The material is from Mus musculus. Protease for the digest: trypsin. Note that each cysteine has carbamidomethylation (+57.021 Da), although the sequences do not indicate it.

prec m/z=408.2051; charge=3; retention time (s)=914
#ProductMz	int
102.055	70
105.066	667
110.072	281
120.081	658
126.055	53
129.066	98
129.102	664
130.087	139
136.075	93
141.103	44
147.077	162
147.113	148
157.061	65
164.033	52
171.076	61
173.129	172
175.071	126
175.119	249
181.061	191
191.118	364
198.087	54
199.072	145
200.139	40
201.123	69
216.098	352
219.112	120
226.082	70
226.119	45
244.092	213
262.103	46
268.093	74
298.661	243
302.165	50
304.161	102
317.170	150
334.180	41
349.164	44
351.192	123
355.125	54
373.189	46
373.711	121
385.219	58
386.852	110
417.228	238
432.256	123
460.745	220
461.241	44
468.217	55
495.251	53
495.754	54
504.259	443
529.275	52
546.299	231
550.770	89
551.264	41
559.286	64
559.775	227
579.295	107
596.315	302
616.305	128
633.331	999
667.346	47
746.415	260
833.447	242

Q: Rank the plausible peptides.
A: SQSSSISNKER (0.99)

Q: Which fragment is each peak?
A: y5 633.331; y9 2+ 504.259; b2 216.098; y6 746.415; y1 175.119; y7 833.447; y7 2+ 417.228; y4 546.299; y10-NH3 2+ 559.775; y8 2+ 460.745; int. SSS-H2O 244.092; int. SI-CO 173.129; int. SS-CO 147.077; y5 2+ 317.170; b2-NH3 199.072; y5-NH3 616.305; int. SS 175.071; y3 432.256; y6 2+ 373.711; y2 304.161; Imm-E 102.055; int. SI 201.123; int. SS-H2O 157.061; y10-H2O 2+ 559.286; y9-H2O 2+ 13C 495.754; b2-H2O 198.087; y9-H2O 2+ 495.251; y4-NH3 529.275; int. SSS 262.103

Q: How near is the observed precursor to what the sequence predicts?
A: The theoretical value, m/z 408.2056, yields a relative error of -1.2 ppm.

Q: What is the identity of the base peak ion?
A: The peak at m/z 633.331 is y5: the last 5 residues (SNKER), charge 1+.

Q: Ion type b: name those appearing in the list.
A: b2.